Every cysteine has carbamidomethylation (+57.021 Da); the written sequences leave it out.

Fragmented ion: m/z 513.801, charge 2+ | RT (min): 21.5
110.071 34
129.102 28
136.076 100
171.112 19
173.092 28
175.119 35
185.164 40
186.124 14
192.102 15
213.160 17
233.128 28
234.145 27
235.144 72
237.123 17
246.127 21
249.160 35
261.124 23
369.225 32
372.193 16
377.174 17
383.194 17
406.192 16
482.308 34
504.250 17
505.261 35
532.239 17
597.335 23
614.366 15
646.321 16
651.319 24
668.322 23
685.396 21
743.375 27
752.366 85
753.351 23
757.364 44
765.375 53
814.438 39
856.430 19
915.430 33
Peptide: LVEASALPAR
How sure: 90%
Mods: none; Elemental formula: C45H79N13O14; Calculated mass: 1025.5869 Da; Backbone bonds with an ion: 4 of 9; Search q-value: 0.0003; From protein: Ribosomal oxygenase 1 (RIOX1, A5PK74); Protein positions: 160-169; Protein's organism: Bos taurus; Observed mass: 1025.587 Da; Residues whose order the peaks leave open: L1-V2, S5-A9
Peaks accounted for: 175.119 = y1, 185.164 = a2, 213.160 = b2, 597.335 = y6-NH3, 614.366 = y6, 685.396 = y7, 814.438 = y8

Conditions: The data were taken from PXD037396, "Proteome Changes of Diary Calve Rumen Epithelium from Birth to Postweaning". The sample derives from Bos taurus. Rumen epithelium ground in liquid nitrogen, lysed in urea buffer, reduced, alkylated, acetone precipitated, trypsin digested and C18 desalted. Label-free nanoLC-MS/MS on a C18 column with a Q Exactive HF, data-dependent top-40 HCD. The sample: strain: Holstein; material: rumen epithelium. The protein sample was treated with trypsin for digestion. MS/MS on Q Exactive HF, fragmentation by HCD.